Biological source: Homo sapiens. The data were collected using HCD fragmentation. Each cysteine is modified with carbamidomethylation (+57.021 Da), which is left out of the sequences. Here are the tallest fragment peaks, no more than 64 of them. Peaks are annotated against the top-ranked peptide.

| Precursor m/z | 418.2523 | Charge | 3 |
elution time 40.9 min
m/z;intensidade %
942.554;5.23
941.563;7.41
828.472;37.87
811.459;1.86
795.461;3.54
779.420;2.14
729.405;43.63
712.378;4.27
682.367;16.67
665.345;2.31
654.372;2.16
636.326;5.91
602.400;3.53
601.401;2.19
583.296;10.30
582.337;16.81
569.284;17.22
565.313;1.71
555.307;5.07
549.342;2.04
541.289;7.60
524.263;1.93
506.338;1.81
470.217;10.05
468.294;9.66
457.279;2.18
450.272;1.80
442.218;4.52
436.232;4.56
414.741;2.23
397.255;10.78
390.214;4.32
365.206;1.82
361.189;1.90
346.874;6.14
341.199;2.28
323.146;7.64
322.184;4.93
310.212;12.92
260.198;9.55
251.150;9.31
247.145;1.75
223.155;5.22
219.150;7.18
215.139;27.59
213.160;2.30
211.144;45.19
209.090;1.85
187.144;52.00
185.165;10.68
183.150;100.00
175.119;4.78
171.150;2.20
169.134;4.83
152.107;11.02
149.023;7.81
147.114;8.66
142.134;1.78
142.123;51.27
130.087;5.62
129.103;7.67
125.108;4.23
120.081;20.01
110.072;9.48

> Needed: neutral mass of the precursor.
Neutral mass = 3 × (m/z − 1.00728) = 1251.735 Da.

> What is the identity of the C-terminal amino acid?
K, that is, lysine.

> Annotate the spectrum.
147.114 y1 +K, 260.198 y2 +I, 397.255 y3 +H, 468.294 y4 +A, 582.337 y5 +N, 729.405 y6 +F, 365.206 y6^2+, 828.472 y7 +V, 414.741 y7^2+, 941.563 y8 +I, 346.874 y9^3+ +P, 215.139 b2 +IT, 129.103 y1-H2O, 130.087 y1-NH3, 565.313 y5-NH3, 712.378 y6-NH3, 506.338 b5-H2O, 187.144 a2, 310.212 PIV internal, 323.146 NAH internal, 361.189 VFN internal, 436.232 NAHI internal, 457.279 PIVF internal, 470.217 FNAH internal, 110.072 imm H, 120.081 imm F

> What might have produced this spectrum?
ITPIVFNAHIK 99%